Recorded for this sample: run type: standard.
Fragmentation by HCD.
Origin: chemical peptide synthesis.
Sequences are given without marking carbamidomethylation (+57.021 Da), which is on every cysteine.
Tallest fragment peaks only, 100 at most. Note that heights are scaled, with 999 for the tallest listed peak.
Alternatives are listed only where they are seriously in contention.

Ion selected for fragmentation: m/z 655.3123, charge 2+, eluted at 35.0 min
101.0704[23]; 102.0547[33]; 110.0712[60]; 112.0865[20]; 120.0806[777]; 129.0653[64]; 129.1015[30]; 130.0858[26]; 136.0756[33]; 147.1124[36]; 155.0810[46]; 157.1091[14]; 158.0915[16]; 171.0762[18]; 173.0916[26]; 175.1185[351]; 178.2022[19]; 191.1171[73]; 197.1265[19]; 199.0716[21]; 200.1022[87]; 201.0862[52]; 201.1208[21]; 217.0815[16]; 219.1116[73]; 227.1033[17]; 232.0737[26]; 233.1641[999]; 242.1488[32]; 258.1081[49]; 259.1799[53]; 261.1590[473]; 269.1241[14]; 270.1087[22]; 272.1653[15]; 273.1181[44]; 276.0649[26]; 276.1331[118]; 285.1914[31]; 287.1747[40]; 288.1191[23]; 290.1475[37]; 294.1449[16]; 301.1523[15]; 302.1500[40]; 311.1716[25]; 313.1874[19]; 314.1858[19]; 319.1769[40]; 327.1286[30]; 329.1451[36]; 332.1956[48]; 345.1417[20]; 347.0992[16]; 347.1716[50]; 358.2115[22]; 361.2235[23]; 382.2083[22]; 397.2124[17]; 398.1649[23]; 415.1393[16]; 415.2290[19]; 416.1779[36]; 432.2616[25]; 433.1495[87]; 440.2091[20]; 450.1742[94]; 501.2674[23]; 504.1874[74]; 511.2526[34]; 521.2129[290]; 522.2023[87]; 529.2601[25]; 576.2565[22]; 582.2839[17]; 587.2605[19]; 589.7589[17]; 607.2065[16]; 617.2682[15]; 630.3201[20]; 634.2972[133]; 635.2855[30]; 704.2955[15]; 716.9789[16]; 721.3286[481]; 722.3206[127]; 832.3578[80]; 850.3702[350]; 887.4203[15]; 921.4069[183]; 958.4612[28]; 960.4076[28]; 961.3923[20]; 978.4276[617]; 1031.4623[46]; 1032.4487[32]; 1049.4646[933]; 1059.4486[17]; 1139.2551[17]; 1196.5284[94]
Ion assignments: y1 175.1185; y2 290.1475; y3 450.1742; y4 521.2129; y5 634.2972; y6 721.3286; y7 850.3702; y8 921.4069; y9 978.4276; y10 1049.4646; y11 1196.5284; b2 261.1590; b3 332.1956; y1-H2O 157.1091; y1-NH3 158.0915; y2-NH3 273.1181; y3-NH3 433.1495; y4-NH3 504.1874; y5-NH3 617.2682; y6-NH3 704.2955; y7-H2O 832.3578; y10-H2O 1031.4623; y11-H2O++ 589.7589; b3-H2O 314.1858; a2 233.1641; internal AG-CO 101.0704; internal AG 129.0653; internal AE-CO 173.0916; internal FA-CO 191.1171; internal ES-H2O 199.0716; internal AGA 200.1022; internal AE 201.0862; internal SI 201.1208; internal ES 217.0815; internal FA 219.1116; internal AC 232.0737; internal GAE 258.1081; internal AES-H2O 270.1087; internal CD 276.0649; internal FAG 276.1331; internal AES 288.1191; internal AGAE 329.1451; internal GAES 345.1417; internal ACD 347.0992; internal FAGA 347.1716; imm(E) 102.0547; imm(R-NH3) 112.0865; imm(F) 120.0806
Match: LFAGAESIACDR (99%)
Modified residues: only the fixed ones; Molecular formula: C55H88N16O19S; Monoisotopic mass: 1308.6132 Da